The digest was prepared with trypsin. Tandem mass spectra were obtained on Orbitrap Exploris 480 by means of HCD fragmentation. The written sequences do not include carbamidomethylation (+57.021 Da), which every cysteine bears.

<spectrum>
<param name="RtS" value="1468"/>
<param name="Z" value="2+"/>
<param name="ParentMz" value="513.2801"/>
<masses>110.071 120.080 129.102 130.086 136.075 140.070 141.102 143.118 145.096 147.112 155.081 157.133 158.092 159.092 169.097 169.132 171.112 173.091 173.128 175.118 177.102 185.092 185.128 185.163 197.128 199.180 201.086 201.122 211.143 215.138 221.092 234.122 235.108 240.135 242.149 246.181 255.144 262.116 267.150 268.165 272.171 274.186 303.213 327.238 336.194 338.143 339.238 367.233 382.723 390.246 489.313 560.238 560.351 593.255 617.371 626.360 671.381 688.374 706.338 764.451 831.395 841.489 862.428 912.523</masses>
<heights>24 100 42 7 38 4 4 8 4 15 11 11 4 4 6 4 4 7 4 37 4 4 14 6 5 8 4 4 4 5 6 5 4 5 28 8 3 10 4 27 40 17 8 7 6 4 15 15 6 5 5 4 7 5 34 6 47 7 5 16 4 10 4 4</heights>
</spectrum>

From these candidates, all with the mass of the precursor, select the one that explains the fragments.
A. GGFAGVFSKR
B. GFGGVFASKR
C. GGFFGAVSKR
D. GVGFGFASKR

Pick C, GGFFGAVSKR. The b and y ion matches total 6 for A, 6 for B, 8 for C and 3 for D.

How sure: secure
Ions assigned:
120.080 → imm F
158.092 → y1-NH3
175.118 → y1
234.122 → a3
262.116 → b3
303.213 → y2
382.723 → y7++
390.246 → y3
489.313 → y4
560.351 → y5
617.371 → y6